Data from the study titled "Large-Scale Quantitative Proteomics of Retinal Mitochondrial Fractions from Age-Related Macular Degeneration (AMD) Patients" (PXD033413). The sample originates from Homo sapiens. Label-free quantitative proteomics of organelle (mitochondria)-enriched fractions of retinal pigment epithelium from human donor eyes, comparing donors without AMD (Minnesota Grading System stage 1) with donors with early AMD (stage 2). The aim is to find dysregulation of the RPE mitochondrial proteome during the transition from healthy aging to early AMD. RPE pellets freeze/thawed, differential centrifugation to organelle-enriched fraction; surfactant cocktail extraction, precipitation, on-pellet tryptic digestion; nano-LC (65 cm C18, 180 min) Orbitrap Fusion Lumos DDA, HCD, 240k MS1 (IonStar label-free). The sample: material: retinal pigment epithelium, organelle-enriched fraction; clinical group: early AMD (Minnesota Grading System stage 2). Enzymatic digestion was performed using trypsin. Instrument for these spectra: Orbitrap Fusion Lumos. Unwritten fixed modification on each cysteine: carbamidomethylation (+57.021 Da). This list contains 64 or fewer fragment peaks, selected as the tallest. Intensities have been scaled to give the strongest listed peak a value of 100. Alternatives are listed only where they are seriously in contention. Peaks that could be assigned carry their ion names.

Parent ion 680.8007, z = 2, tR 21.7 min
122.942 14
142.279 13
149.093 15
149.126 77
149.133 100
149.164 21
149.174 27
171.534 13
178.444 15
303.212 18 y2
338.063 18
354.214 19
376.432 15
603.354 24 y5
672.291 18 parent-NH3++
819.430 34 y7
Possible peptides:
#1 (-17.03)-QGDEESENSVKR, probability 0.90
Bonds covered: 3 of 11
Protein match: Adenylate cyclase type 9 (ADCY9, O60503)
Observed mass: 1359.587 Da